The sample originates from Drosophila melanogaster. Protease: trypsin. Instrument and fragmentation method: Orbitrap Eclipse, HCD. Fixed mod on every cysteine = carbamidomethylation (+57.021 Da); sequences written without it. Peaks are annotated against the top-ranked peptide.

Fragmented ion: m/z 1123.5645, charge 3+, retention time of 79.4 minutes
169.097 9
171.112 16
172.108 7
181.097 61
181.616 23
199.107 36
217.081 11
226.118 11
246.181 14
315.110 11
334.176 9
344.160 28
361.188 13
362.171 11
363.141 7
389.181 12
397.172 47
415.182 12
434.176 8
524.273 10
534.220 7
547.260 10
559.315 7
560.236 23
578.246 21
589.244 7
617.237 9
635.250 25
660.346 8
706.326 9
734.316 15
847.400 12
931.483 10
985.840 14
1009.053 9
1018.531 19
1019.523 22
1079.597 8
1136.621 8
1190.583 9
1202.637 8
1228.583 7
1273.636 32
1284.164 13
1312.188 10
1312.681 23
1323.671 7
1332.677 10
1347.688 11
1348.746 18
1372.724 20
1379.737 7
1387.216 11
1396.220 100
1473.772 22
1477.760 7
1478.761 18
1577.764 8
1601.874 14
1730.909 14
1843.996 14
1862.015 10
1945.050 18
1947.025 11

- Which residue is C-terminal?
  Lysine (K).

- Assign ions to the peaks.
  * 246.18 = y(2)+ +VK
* 524.27 = y(4)+ +YD
* 1372.72 = y(11)+
* 1473.77 = y(12)+ +T
* 1601.87 = y(13)+ +K
* 1730.91 = y(14)+ +E
* 1844.00 = y(15)+ +L
* 1945.05 = y(16)+ +T
* 1136.62 = y(19)++ +DVI
* 1312.19 = y(22)++ +GYM
* 1347.69 = y(23)++ +A
* 1396.22 = y(24)++ +P
* 1477.76 = y(25)++ +Y
* 217.08 = b(2)+ +TD
* 415.18 = b(4)+ +PT
* 578.25 = b(5)+ +Y
* 1387.22 = y(24)-H2O++
* 397.17 = b(4)-H2O+
* 560.24 = b(5)-H2O+
* 226.12 = internal PAG
* 344.16 = internal PTY-H2O
* 362.17 = internal PTY
* 389.18 = internal YPAG
* 635.25 = internal PAGYMD
* 1312.68 = y(22)++ iso1

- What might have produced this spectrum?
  {"TDPTYPAGYMDVITLEKTGEFFRLVYDVK": "99%"}

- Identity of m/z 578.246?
  Peak m/z 578.246 -> b(5)+: the first 5 residues (TDPTY), charge 1+.

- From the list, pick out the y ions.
  y2, y4, y11, y12, y13, y14, y15, y16, y19, y22, y23, y24 and y25.

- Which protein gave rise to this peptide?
  Small ribosomal subunit protein eS4 (RpS4, P41042), residues 78 to 106.

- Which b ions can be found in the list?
  b2, b4 and b5.